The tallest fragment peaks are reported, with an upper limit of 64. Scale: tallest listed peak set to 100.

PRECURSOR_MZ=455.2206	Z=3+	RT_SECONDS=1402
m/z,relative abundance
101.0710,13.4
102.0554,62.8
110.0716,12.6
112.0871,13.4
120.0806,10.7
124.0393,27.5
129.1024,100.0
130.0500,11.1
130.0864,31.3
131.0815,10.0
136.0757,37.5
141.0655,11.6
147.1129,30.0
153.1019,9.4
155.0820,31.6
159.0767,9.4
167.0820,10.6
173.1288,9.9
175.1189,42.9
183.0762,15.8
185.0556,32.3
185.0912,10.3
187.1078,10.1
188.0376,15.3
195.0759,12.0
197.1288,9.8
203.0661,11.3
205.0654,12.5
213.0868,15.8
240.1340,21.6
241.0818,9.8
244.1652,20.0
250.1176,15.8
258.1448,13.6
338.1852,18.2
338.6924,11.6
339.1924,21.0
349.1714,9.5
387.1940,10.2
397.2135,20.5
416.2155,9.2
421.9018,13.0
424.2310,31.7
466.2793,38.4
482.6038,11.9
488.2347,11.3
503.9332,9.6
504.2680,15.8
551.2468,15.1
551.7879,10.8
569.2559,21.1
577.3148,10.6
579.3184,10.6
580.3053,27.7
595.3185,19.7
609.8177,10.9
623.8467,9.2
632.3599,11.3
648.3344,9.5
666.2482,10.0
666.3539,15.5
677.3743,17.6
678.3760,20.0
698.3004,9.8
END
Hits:
#1 (pyro)-QAEKEEAEYRK | 0.99
Mods: cyclisation to pyroglutamate on the N-terminus
Chemical formula: C58H90N16O22
Calculated mass: 1362.6416 Da
Cleavages seen: 6 of 10
Protein's organism: Homo sapiens
Observed mass: 1362.640 Da
Labelled peaks: 101.0710 = imm Q | 102.0554 = imm E | 112.0871 = imm R-NH3 | 129.1024 = y1-H2O | 130.0864 = y1-NH3 | 136.0757 = imm Y | 147.1129 = y1 | 155.0820 = a2 | 183.0762 = b2 | 466.2793 = y3 | 551.2468 = b5-H2O | 569.2559 = b5 | 577.3148 = y4-H2O | 595.3185 = y4 | 666.3539 = y5 | 698.3004 = b6

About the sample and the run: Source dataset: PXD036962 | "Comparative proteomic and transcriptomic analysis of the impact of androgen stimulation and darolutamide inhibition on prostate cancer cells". Derived from Homo sapiens. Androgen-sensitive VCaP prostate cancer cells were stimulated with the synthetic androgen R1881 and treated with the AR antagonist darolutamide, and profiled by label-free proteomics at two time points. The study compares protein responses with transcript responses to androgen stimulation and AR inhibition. Experimental condition: strain: VCaP; material: prostate cancer cell line. The peptides come from proteins digested with trypsin. Fragmentation: HCD; instrument: Q Exactive Plus.